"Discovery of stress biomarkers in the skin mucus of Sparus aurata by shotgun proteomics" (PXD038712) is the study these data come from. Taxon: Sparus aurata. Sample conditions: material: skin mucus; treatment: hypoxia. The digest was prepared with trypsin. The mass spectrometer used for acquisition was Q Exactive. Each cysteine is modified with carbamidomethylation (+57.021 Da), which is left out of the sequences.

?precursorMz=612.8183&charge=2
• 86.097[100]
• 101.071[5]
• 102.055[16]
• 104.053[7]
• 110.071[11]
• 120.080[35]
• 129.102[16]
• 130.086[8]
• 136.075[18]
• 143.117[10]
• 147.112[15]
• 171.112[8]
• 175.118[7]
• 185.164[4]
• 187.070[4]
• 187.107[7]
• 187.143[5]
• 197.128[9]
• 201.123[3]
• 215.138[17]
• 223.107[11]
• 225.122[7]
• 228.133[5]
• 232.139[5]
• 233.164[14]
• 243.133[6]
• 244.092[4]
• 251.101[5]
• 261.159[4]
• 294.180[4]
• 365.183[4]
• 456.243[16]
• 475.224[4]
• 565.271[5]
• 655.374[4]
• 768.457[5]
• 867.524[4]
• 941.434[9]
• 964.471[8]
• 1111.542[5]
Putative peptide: LFGDSALGVSMK 90%
Elemental formula: C54H89N13O17S; Calculated monoisotopic mass: 1223.6220 Da; Mass error: +0.0 ppm; Share of listed intensity explained: 55%; Bond coverage: 4 of 11; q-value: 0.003; Species: Sparus aurata; Residues whose order the peaks leave open: G3-V9, S10-M11
Assigned peaks:
147.112: y1
365.183: y3
964.471: y10
1111.542: y11
261.159: b2
129.102: y1-H2O
130.086: y1-NH3
233.164: a2
143.117: int(LG-CO)
171.112: int(LG)
187.107: int(VS)
86.097: L/I immonium
104.053: M immonium
120.080: F immonium